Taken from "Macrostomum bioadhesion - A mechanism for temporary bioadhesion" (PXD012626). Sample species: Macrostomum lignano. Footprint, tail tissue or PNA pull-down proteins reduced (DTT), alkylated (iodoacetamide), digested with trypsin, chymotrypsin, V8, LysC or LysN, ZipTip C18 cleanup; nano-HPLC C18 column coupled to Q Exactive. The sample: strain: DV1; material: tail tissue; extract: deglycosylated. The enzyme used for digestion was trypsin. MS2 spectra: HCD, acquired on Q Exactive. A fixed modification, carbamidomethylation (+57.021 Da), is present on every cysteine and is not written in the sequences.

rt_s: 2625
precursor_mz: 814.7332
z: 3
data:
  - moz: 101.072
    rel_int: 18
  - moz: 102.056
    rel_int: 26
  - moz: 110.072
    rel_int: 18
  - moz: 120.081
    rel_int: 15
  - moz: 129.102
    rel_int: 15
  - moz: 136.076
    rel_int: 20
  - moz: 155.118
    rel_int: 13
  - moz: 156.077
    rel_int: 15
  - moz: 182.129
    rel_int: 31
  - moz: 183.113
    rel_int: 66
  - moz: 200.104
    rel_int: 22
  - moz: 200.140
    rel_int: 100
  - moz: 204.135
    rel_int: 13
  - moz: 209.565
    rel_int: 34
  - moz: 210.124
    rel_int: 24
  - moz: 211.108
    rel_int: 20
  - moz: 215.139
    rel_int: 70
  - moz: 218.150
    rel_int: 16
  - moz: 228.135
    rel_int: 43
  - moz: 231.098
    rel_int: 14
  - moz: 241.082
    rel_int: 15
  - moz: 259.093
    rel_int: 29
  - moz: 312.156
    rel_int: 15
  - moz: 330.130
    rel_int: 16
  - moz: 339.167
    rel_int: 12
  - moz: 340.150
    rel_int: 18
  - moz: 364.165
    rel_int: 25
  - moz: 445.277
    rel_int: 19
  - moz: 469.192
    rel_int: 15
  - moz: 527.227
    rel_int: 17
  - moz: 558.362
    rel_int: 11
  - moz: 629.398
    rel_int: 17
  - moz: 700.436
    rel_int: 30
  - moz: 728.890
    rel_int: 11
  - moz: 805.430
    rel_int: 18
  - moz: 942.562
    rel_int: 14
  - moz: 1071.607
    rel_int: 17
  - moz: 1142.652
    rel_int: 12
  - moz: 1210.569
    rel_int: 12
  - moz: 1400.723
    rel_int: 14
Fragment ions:
101.07  a1
102.06  immonium E
110.07  immonium H
120.08  immonium F
129.10  y1-H2O
136.08  immonium Y
200.14  a2
204.14  y2
210.12  b2-H2O
211.11  b2-NH3
228.14  b2
312.16  b3-NH3
364.17  y3
527.23  y4
1210.57  y10
Possible sequences:
#1 QVTETFVAAEGVHTGQFIYCGK (uncertain, 60%)
#2 another sequence or form (uncertain, 40%)
Observed mass: 2441.178 Da